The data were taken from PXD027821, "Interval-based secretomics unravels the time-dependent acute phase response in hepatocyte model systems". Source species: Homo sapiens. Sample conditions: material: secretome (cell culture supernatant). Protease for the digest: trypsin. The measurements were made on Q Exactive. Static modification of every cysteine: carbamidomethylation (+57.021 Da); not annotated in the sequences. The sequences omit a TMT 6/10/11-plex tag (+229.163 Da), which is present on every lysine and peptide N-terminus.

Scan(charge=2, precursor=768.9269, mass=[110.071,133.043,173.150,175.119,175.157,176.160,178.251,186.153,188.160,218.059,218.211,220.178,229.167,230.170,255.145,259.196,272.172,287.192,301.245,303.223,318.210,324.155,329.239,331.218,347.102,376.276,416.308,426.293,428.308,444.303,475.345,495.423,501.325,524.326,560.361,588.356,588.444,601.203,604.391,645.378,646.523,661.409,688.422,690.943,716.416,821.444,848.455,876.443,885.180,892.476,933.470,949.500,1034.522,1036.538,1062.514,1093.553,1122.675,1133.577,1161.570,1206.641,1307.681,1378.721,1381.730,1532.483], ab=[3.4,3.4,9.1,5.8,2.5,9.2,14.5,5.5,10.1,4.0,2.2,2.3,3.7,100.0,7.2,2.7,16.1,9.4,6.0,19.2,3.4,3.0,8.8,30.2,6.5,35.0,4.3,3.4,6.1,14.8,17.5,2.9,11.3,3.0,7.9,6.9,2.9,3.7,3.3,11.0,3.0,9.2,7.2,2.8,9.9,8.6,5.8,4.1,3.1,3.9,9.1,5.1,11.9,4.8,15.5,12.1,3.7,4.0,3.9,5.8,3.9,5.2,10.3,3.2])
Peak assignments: 376.276 -> y1; 475.345 -> y2; 604.391 -> y3; 661.409 -> y4; 821.444 -> y5; 892.476 -> y6; 949.500 -> y7; 1036.538 -> y8; 1093.553 -> y9; 1206.641 -> y10; 331.218 -> b1; 444.303 -> b2; 501.325 -> b3; 588.356 -> b4; 645.378 -> b5; 716.416 -> b6; 876.443 -> b7; 933.470 -> b8; 1062.514 -> b9; 1161.570 -> b10; 426.293 -> b2-H2O; 303.223 -> a1; 416.308 -> a2; 560.361 -> a4; 688.422 -> a6; 848.455 -> a7; 1034.522 -> a9; 1133.577 -> a10; 218.059 -> internal-CG; 347.102 -> internal-CGE; 133.043 -> C(cam) immonium; 230.170 -> intact tag
Leading candidate: TLGSGACGEVK, 99%
Modifications: only the fixed ones
Chemical formula: C59[13C]8H115N15[15N]2O21S
Calculated monoisotopic mass: 1535.8383 Da
Matched intensity: 69%
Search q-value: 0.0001
From protein: Serine/threonine-protein kinase Chk2 (CHEK2, O96017)
Protein's organism: Homo sapiens
Observed mass: 1535.839 Da